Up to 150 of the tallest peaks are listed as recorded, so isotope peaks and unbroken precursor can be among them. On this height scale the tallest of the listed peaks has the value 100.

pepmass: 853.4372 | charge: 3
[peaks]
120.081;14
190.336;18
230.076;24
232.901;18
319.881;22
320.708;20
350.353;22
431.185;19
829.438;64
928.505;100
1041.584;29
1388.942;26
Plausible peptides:
1. NDVSLLGM[Oxidation]DKEDALIVFEQHIR: 0.60
Neutral mass: 2557.290 Da
Peak identities:
  928.505 y7
  829.438 y6
  1041.584 y8
  230.076 b2
  120.081 immonium F

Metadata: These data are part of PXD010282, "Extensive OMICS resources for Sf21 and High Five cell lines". Organisms in this study: Spodoptera frugiperda and Trichoplusia ni. Digestion was done with trypsin. Peaks come from MaxQuant's processed lists, in which most multiply charged fragments are given as 1+.